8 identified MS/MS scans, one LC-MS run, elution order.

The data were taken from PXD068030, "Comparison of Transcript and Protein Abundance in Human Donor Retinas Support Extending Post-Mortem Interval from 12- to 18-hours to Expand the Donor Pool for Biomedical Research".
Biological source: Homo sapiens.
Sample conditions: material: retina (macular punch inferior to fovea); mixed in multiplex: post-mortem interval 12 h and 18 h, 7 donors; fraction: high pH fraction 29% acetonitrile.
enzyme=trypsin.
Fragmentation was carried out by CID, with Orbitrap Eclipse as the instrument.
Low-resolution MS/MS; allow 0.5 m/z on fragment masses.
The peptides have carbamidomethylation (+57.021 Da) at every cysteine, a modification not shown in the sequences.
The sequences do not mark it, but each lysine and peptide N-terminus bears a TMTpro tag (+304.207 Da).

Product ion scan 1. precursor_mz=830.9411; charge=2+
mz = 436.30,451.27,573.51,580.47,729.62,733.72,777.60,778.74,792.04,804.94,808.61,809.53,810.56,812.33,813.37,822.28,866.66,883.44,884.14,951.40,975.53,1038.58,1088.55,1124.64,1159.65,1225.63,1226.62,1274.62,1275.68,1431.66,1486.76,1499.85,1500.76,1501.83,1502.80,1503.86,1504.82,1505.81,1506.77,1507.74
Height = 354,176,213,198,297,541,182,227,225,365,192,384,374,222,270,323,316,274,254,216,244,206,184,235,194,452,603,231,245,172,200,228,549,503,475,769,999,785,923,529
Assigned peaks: 573.51 y5 | 1124.64 y10 | 1225.63 y11 +T | 436.30 b1 +M | 812.33 b5 | 975.53 b6 +Y | 1088.55 b7 +L | 1274.62 b9 +GE | 1486.76 b11 +IV | 822.28 precursor-H2O²⁺
Putative peptide: MTSGMYLGEIVR (probable)
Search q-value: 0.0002
Protein match: Hexokinase HKDC1 (HKDC1, Q2TB90)
Residues whose order the peaks leave open: S3-M5, G8-E9, I10-V11

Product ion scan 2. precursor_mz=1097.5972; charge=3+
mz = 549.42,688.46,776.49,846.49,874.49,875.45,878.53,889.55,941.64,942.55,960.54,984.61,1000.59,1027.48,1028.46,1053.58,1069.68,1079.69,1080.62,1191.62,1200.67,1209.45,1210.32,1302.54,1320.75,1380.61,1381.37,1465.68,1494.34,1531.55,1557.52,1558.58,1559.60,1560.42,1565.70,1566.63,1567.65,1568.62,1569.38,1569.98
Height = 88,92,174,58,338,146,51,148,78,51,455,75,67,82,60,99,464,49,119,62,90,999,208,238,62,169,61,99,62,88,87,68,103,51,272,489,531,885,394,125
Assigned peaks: 1000.59 y9 | 549.42 y10²⁺ +P | 941.64 y19²⁺ | 1027.48 y22²⁺ +GGG | 1209.45 y26²⁺ | 1302.54 y28²⁺ +GE | 1465.68 y32²⁺ | 688.46 b5 | 874.49 b7 +GE | 1079.69 y10-H2O | 1080.62 y10-NH3 | 846.49 a7 | 1380.61 y30²⁺ or y13-H2O | 875.45 b7 M+1
Putative peptide: GGLGVGEPGPLGGGGSGGPQMGLPPPPPALRPR (probable)
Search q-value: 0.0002
Protein match: PDZ domain-containing protein GIPC1 (GIPC1, O14908)
Residues whose order the peaks leave open: G2-V5, G6-E7, P8-L11, G15-L23, P25-R33

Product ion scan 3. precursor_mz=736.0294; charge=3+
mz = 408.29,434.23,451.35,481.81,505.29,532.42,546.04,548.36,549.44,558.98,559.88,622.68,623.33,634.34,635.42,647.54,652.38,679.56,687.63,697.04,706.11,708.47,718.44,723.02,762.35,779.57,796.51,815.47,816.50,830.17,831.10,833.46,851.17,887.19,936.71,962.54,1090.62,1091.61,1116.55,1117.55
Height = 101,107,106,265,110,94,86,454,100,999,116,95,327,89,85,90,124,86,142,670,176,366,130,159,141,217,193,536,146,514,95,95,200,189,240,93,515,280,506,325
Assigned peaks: 434.23 y3 +VCR | 634.34 y5 +EA | 762.35 y6 +Q | 833.46 y7 +A | 1116.55 y9 +PW | 558.98 y9²⁺ | 622.68 y10²⁺ +Q | 652.38 b3 +AEF | 815.47 b4 +Y | 962.54 b5 +F | 1090.62 b6 +Q | 723.02 b9²⁺ +PWA | 887.19 b12²⁺ +QEA | 936.71 b13²⁺ +V | 408.29 y7-H2O²⁺ or b4²⁺ | 505.29 y4 or b2 | 687.63 b8²⁺ or y11-H2O²⁺ | 816.50 b4 M+1 | 1091.61 b6 M+1 | 1117.55 y9 M+1
Putative peptide: AEFYFQPWAQEAVCR (confident)
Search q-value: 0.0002
Protein match: SWI/SNF-related matrix-associated actin-dependent regulator of chromatin subfamily D member 1 (SMARCD1, Q96GM5)
Residues whose order the peaks leave open: A1-F3, P7-W8, E11-A12, C14-R15

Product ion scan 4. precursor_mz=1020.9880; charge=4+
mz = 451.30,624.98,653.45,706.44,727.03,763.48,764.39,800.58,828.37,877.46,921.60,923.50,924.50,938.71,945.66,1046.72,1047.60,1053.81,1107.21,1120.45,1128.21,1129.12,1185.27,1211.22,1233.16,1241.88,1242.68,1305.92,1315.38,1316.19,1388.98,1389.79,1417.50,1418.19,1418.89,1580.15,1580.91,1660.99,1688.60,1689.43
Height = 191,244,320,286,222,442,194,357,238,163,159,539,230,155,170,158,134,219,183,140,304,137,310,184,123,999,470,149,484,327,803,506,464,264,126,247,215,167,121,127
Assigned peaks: 451.30 y1 +K | 706.44 y4 +PGT | 763.48 y5 +G | 923.50 y6 +C | 624.98 y9²⁺ +PDI | 653.45 y10²⁺ +G | 727.03 y11²⁺ +F | 800.58 y12²⁺ +M(+15.99) | 938.71 b14²⁺ | 1046.72 b16²⁺ +SE | 1128.21 b17²⁺ +Y | 1185.27 b18²⁺ +N | 1241.88 b19²⁺ +I | 1315.38 b20²⁺ +M(+15.99) | 1388.98 b21²⁺ +F | 1417.50 b22²⁺ +G | 1580.15 b25²⁺ +PDI | 1688.60 b27²⁺ +CG | 1305.92 y10 or b20-H2O²⁺ | 764.39 y5 M+1 | 924.50 y6 M+1
Putative peptide: LFPNSLDQTDMHGDSEYNIM(+15.99)FGPDICGPGTK (probable)
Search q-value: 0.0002
Protein match: Calreticulin (CALR, P27797)
Residues whose order the peaks leave open: L1-D14, S15-E16, P23-I25, P28-T30

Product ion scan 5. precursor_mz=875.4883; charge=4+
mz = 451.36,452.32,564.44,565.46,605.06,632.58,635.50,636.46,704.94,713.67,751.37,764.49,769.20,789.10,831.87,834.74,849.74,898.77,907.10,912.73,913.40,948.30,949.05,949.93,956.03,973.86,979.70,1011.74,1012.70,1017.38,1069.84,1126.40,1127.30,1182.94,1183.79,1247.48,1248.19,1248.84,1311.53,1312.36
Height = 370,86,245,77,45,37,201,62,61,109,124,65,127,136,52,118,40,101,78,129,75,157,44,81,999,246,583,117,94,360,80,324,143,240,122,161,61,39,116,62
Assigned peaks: 451.36 y1 +K | 564.44 y2 +L | 635.50 y3 +A | 764.49 y4 +E | 1248.84 y8 | 605.06 b5²⁺ | 704.94 b7²⁺ +SL | 769.20 b8²⁺ +Q | 834.74 b9²⁺ +M | 898.77 b10²⁺ +Q | 948.30 b11²⁺ +V | 1069.84 b13²⁺ +QD | 1126.40 b14²⁺ +I | 1182.94 b15²⁺ +L | 1247.48 b16²⁺ +E | 1311.53 b17²⁺ +Q | 452.32 y1 M+1 | 565.46 y2 M+1 | 636.46 y3 M+1
Putative peptide: VNKEESLQMQVQDILEQNEALK (confident)
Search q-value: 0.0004
Protein match: Kinectin (KTN1, Q86UP2)
Residues whose order the peaks leave open: V1-E5, S6-L7, Q12-D13

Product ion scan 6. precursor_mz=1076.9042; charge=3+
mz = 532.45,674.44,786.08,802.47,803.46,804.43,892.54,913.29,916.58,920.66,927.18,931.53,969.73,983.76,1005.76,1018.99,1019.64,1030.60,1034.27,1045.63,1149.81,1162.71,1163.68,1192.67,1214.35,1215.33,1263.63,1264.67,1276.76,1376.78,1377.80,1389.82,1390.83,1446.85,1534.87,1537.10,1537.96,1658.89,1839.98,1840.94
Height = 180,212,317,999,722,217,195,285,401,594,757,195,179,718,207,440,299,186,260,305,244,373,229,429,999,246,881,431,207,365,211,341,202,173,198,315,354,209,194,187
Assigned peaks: 802.47 y8 | 931.53 y9 +E | 1045.63 y10 +N | 1192.67 y11 +F | 1263.63 y12 +A | 1376.78 y13 +I | 786.08 y15²⁺ +GH | 1839.98 y18 +GPD | 920.66 y18²⁺ | 1005.76 y20²⁺ +GI | 1034.27 y21²⁺ +G | 674.44 b5 | 916.58 b7 +EL | 532.45 b8²⁺ +F | 1162.71 b9 +V | 1276.76 b11 +GG | 1389.82 b12 +I | 1446.85 b13 +G | 1658.89 b15 +PD | 927.18 b17²⁺ +GH | 983.76 b18²⁺ +I | 1018.99 b19²⁺ +A | 1149.81 b21²⁺ +FN | 1214.35 b22²⁺ +E | 1163.68 b9 M+1 | 1264.67 y12 M+1 | 1377.80 y13 M+1 | 1390.83 b12 M+1 | 1840.94 y18 M+1
Putative peptide: AAGGIELFVGGIGPDGHIAFNEPGSSLVSR (confident)
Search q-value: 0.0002
Protein match: Glucosamine-6-phosphate deaminase 1 (GNPDA1, P46926)
Residues whose order the peaks leave open: A1-I5, E6-L7, P14-D15, G16-H17, P23-R30

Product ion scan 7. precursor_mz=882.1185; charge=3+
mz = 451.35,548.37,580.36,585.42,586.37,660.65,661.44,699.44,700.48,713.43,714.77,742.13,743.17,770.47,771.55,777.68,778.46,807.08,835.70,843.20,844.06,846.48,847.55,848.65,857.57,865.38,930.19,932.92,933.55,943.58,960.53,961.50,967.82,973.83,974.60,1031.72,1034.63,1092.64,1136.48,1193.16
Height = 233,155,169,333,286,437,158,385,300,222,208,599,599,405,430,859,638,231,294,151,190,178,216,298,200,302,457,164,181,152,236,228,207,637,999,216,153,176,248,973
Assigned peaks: 585.42 y5 | 699.44 y6 +N | 846.48 y7 +F | 960.53 y8 +N | 548.37 b2 +GW | 742.13 b10²⁺ | 843.20 b12²⁺ +AM | 973.83 b14²⁺ +NF | 943.58 y8-NH3 | 857.57 b5-H2O | 847.55 a5 | 777.68 y13²⁺ or b11²⁺
Putative peptide: GWEVVESDLYAMNFNPIISR (probable)
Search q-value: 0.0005
Protein match: NAD(P)H dehydrogenase [quinone] 1 (NQO1, P15559)
Residues whose order the peaks leave open: G1-W2, E3-Y10, A11-M12, P16-R20

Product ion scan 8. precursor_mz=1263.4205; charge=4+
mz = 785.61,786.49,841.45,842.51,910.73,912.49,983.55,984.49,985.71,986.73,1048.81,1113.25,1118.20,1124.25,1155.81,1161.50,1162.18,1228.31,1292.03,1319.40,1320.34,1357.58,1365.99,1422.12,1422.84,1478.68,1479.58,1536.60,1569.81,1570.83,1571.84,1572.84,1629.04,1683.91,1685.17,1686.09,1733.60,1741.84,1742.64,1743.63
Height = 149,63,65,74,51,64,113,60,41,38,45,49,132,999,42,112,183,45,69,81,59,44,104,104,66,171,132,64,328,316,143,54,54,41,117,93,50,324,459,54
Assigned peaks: 841.45 y4 | 912.49 y5 +A | 983.55 y6 +A | 1357.58 y9 +NFI | 1569.81 y11 +PD | 785.61 y11²⁺ | 1048.81 y16²⁺ | 1161.50 y18²⁺ +LL | 1292.03 b18²⁺ | 1422.12 b20²⁺ +FL | 1478.68 b21²⁺ +L | 1685.17 b25²⁺ | 1741.84 b26²⁺ +L | 984.49 y6 M+1 | 1570.83 y11 M+1
Putative peptide: SYPGSQLDILIDQGKDDQFLLDGQLLPDNFIAACTEK (probable)
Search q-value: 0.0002
Protein match: S-formylglutathione hydrolase (ESD, P10768)
Residues whose order the peaks leave open: S1-Q18, D22-L25, P27-D28, N29-I31, C34-K37